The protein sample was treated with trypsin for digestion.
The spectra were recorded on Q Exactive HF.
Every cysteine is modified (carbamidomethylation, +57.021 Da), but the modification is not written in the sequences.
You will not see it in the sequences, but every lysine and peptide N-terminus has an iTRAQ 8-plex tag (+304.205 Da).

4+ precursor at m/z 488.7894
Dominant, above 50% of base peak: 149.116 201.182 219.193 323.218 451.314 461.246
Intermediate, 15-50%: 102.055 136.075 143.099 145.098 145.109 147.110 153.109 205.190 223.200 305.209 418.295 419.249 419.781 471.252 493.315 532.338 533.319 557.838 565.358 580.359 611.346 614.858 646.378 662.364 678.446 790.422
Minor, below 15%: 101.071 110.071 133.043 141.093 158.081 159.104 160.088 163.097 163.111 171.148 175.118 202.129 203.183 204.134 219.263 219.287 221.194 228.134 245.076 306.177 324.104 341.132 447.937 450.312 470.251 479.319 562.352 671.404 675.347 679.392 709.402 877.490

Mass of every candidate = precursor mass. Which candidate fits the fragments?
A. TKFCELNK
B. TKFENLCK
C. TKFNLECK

B, TKFENLCK. Matched ions (b and y): 5 for A, 8 for B and 6 for C.

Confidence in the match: 0.99
Fragment annotation:
ion	m/z
imm E	102.06
imm C(cam)	133.04
tag ion	305.21
y2²⁺	306.18
b2²⁺	419.78
y1	451.31
b3²⁺	493.32
b4²⁺	557.84
y2	611.35
b5²⁺	614.86
b6²⁺	671.40